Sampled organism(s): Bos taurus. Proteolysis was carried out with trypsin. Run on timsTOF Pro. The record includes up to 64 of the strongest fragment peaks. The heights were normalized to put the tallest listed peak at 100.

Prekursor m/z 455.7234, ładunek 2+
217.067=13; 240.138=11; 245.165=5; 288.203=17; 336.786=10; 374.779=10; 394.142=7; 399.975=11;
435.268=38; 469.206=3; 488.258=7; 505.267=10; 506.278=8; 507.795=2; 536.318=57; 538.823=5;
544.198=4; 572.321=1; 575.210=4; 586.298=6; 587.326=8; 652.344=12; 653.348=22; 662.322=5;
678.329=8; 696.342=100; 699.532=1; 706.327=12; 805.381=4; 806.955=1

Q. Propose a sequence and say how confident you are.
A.
- DVC[Carbamidomethyl]TFLR - 0.98

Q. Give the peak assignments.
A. 288.203 is y2; 435.268 is y3; 536.318 is y4; 678.329 is y5-H2O; 696.342 is y5

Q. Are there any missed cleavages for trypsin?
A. No, none.

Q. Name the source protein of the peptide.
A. Cytochrome c1, heme protein, mitochondrial (CYC1, P00125), residues 269 to 275.

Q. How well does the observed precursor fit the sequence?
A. Calculated m/z: 455.7262; error: -6.1 ppm.

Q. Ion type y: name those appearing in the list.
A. y2, y3, y4 and y5.